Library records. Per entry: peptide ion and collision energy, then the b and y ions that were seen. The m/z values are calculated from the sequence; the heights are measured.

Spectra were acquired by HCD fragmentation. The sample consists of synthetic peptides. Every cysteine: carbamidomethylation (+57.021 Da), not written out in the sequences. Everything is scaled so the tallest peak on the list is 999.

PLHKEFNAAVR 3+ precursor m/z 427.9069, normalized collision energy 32
175.119 428 (y1)
211.144 153 (b2)
238.653 34 (b4++)
274.187 233 (y2)
303.174 87 (b5++)
345.224 608 (y3)
348.203 117 (b3)
376.708 77 (b6++)
416.262 833 (y4)
433.730 25 (b7++)
467.759 350 (y8++)
469.248 41 (b8++)
476.298 23 (b4)
504.767 30 (b9++)
530.305 389 (y5)
536.288 999 (y9++)
592.830 202 (y10++)
605.341 68 (b5)
677.373 356 (y6)
752.409 106 (b6)
806.416 755 (y7)
866.452 30 (b7)
934.510 573 (y8)

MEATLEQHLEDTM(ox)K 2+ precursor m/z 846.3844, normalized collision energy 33
147.113 215 (y1)
261.090 999 (b2)
294.148 180 (y2)
332.127 483 (b3)
395.196 320 (y3)
433.175 263 (b4)
445.208 25 (y7++)
510.223 194 (y4)
546.259 73 (b5)
630.300 82 (y10++)
639.265 195 (y5)
680.824 159 (y11++)
716.343 219 (y12++)
752.349 243 (y6)
780.864 57 (y13++)
803.360 44 (b7)
889.408 342 (y7)
940.419 154 (b8)
1017.467 137 (y8)
1053.503 112 (b9)
1146.510 270 (y9)
1182.546 140 (b10)
1259.594 175 (y10)
1297.573 202 (b11)
1360.641 106 (y11)
1398.621 30 (b12)
1431.678 85 (y12)

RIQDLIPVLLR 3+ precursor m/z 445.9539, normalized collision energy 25
175.119 18 (y1)
257.143 11 (b4++)
270.192 4 (b2)
288.203 4 (y2)
299.208 624 (y5++)
313.685 47 (b5++)
355.750 3 (y6++)
370.227 9 (b6++)
398.251 4 (b3)
401.287 102 (y3)
418.753 4 (b7++)
500.355 65 (y4)
513.278 266 (b4)
597.408 999 (y5)
626.362 808 (b5)
710.492 13 (y6)
739.446 336 (b6)

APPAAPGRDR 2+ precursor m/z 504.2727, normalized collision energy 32
169.097 603 (b2)
175.119 973 (y1)
337.187 234 (b4)
408.224 204 (b5)
420.228 608 (y8++)
468.754 999 (y9++)
600.321 435 (y5)
833.426 652 (b9)
839.448 779 (y8)

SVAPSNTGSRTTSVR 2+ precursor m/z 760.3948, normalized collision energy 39
175.119 773 (y1)
187.108 999 (b2)
258.145 169 (b3)
274.187 44 (y2)
361.219 56 (y3)
432.238 57 (y8++)
462.267 46 (y4)
482.762 68 (y9++)
563.315 175 (y5)
631.826 431 (y12++)
667.345 208 (y13++)
957.475 42 (b10)
1246.602 145 (b13)
1262.645 79 (y12)
1345.671 55 (b14)

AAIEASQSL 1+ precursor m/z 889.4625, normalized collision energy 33
132.102 140 (y1)
143.081 117 (b2)
219.134 120 (y2)
256.166 756 (b3)
347.193 160 (y3)
385.208 999 (b4)
434.225 100 (y4)
456.245 456 (b5)
505.262 45 (y5)
543.277 193 (b6)
634.304 35 (y6)
671.336 49 (b7)
747.388 14 (y7)
758.368 61 (b8)